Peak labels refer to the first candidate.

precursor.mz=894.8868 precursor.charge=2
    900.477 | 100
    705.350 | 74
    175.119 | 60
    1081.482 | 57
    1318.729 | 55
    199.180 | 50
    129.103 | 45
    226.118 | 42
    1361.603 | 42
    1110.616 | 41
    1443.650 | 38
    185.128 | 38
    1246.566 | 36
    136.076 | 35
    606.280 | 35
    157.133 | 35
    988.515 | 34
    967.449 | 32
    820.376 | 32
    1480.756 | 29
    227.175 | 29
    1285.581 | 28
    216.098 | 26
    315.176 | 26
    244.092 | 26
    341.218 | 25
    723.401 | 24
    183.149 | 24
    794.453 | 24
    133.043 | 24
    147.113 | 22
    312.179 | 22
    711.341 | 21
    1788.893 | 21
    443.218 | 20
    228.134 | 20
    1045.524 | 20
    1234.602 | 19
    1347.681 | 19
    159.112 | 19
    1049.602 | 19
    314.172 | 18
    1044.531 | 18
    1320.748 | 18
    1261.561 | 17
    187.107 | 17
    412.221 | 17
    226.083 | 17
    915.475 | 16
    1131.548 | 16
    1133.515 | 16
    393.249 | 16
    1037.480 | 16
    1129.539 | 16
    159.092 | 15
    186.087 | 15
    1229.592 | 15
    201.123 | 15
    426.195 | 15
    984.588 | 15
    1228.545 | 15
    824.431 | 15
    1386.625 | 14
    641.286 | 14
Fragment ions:
175.119: y1 +R
312.179: y2 +H
443.218: y3 +M
606.280: y4 +Y
705.350: y5 +V
820.376: y6 +D
967.449: y7 +F
1081.482: y8 +N
1228.545: y9 +F
1285.581: y10 +G
1386.625: y11 +T
1443.650: y12 +G
186.087: b2 +NA
426.195: y3-17
216.098: int. GTG
133.043: imm(C(cam))
136.076: imm(Y)
Matches: {"NAC[+57.0215]GTGFNFDVYMHR": 0.99}
Monoisotopic mass: 1787.7508 Da; Precursor mass error: +4.6 ppm; Backbone bonds with an ion: 13 of 14; Neutral mass: 1787.759 Da; Order not fixed by the main ion series: N1-A2

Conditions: The sample derives from Schistosoma mansoni. Conditions of this sample: material: male head; time: adult, 45 days after mouse infection; sex: male. The digest was prepared with trypsin.